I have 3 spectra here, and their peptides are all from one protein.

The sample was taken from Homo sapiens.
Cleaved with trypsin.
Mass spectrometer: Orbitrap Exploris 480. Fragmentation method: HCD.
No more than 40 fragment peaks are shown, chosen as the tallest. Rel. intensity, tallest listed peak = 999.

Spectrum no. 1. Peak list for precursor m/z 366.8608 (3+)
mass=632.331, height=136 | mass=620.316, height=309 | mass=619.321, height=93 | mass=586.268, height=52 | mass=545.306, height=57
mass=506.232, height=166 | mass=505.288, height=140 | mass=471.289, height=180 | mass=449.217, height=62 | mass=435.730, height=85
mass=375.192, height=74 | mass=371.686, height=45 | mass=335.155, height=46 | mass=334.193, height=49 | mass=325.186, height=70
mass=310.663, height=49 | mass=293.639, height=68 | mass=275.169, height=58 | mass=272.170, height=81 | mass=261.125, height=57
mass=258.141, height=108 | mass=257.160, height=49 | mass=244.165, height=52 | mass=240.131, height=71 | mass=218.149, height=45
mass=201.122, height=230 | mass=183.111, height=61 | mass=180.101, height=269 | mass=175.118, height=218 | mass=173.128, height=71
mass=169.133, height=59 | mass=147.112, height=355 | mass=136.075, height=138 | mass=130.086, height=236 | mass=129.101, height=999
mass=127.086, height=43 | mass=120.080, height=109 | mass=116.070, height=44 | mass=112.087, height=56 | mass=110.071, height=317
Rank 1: DLKGVHGNMK (firm, 99%)
Peak annotations: y1 (147.112), y4 (449.217), y5 (586.268), y5^2 (293.639), y7^2 (371.686), y8^2 (435.730), b5^2 (257.160), y1-H2O (129.101), y1-NH3 (130.086), y2-NH3 (261.125), a2 (201.122), immonium H (110.071)

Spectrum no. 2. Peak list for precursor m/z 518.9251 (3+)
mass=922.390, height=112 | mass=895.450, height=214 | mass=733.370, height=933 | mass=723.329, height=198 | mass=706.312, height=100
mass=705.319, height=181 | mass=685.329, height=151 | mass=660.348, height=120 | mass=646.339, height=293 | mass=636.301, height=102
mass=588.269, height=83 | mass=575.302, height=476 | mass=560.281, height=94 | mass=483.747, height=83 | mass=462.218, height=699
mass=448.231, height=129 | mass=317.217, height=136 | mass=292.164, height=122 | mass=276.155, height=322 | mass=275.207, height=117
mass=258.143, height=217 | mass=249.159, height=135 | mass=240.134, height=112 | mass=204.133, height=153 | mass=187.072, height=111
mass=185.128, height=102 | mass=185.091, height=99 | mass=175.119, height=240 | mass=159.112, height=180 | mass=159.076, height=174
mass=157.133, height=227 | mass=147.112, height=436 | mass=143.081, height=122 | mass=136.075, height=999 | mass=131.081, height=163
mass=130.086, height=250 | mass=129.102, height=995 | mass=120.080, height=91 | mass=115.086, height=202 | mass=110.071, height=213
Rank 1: YKDTQSVSAIGEEK (firm, 99%)
Peak annotations: y1 (147.112), y2 (276.155), y4 (462.218), y5 (575.302), y6 (646.339), y7 (733.370), b2 (292.164), b5 (636.301), b6 (723.329), y1-H2O (129.102), y1-NH3 (130.086), y2-H2O (258.143), b6-H2O (705.319), int. SA-CO (131.081), int. AI-CO (157.133), int. SA (159.076), int. AI (185.128), int. GE (187.072), immonium Y (136.075)

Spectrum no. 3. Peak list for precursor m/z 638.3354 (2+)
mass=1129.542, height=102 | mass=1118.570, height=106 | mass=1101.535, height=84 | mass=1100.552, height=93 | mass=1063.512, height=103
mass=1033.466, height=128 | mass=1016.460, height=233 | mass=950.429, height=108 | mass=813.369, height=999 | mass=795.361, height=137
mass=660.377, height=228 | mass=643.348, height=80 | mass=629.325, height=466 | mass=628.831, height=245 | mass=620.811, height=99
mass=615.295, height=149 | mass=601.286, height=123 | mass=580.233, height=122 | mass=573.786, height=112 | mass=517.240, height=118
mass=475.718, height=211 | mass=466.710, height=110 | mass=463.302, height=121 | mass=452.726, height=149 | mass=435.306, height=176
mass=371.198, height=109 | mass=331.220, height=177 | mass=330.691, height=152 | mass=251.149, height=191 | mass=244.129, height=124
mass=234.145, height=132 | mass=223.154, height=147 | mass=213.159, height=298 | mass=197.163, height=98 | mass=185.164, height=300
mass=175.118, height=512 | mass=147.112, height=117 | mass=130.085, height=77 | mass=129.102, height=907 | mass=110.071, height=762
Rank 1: IVLHPDTEHSK (firm, 99%)
Peak annotations: y1 (147.112), y2 (234.145), y3 (371.198), y5 (601.286), y7 (813.369), y8 (950.429), y8^2 (475.718), y9 (1063.512), b2 (213.159), b4 (463.302), y1-H2O (129.102), y1-NH3 (130.085), y7-H2O (795.361), y8-H2O^2 (466.710), a2 (185.164), a4 (435.306), precursor-H2O^2 (629.325), int. LH-CO (223.154), int. LH (251.149), int. PDTEH (580.233), immonium H (110.071)

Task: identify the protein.
RNA-binding protein 28 (RBM28, Q9NW13).

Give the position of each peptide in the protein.
YKDTQSVSAIGEEK (195-208), IVLHPDTEHSK (366-376), DLKGVHGNMK (527-536).

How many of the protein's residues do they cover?
A total of 35 of 759 residues (5%).